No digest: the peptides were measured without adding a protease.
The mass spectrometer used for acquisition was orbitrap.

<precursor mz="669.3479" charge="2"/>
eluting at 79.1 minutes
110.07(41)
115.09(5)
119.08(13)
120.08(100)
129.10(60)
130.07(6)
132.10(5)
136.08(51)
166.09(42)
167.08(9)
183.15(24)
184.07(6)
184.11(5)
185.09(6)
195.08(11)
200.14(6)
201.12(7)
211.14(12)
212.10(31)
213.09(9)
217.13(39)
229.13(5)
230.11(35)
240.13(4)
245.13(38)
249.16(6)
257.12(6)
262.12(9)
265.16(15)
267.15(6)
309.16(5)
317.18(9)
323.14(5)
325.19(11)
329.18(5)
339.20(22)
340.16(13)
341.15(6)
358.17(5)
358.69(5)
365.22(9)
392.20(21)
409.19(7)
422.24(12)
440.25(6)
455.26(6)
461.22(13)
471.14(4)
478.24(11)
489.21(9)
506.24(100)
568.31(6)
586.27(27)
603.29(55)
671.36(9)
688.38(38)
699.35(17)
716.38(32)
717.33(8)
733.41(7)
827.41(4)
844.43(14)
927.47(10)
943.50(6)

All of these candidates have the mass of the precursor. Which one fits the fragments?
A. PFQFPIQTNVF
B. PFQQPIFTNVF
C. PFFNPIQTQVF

Answer: C
b and y ions matched in the spectrum: 3 for A, 3 for B and 8 for C.

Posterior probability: 99%
Fragment annotation: 506.24 [b4]; 120.08 [imm F]; 603.29 [b5]; 166.09 [y1]; 217.13 [a2]; 688.38 [a6]; 245.13 [b2]; 230.11 [internal-QT]; 716.38 [b6]; 212.10 [internal-NP]; 586.27 [b5-NH3]; 183.15 [internal-PI-CO]; 339.20 [internal-PIQ]; 392.20 [b3]; 699.35 [b6-NH3]; 265.16 [y2]; 844.43 [b7]; 340.16 [internal-QTQ-H2O]; 211.14 [internal-PI]; 325.19 [internal-NPI]; 478.24 [a4]; 927.47 [b8-H2O]; 262.12 [internal-FN]; 489.21 [b4-NH3]; 409.19 [internal-FFN]; 568.31 [internal-PIQTQ]; 440.25 [internal-PIQT]; 184.11 [internal-NP-CO]; 358.17 [internal-QTQ]; 329.18 [internal-TQV]; 827.41 [b7-NH3]